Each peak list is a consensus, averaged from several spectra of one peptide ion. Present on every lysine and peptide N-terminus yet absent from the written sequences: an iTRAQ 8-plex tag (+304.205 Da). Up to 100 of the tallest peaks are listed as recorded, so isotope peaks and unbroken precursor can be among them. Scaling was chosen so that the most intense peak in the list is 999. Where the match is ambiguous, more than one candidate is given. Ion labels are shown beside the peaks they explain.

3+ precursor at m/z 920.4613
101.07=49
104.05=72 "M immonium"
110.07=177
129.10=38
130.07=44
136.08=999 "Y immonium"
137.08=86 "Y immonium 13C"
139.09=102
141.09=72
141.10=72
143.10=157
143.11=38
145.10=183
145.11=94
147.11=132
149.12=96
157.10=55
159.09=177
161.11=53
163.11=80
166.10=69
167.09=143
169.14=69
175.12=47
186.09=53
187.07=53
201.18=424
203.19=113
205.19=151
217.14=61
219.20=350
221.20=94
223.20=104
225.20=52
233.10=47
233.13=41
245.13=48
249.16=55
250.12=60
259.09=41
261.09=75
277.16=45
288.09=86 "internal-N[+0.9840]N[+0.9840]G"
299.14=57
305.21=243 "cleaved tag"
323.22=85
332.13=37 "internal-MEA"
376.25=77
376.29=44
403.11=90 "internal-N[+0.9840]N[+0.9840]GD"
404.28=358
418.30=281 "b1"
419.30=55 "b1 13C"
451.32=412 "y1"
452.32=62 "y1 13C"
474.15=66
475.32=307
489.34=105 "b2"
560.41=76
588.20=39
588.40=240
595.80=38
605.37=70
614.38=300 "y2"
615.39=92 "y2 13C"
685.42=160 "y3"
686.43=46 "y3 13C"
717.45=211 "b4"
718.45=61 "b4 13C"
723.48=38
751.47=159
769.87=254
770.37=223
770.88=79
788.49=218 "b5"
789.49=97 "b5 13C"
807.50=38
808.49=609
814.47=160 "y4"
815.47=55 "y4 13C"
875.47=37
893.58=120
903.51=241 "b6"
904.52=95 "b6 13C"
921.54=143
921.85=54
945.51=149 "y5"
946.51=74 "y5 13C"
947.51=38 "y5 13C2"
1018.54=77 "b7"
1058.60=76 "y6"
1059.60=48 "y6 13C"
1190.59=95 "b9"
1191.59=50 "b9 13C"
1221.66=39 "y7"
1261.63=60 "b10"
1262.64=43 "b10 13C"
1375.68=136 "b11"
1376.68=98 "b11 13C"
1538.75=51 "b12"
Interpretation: IADIAN[+0.9840]N[+0.9840]GDANYYLMEAYK
P(correct): 99%
Modified residues: deamidation on N6 and deamidation on N7
Molecular formula: C109[13C]14H187N27[15N]2O40S

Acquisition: The biological source of the sample is Escherichia coli. The fragmentation method was HCD.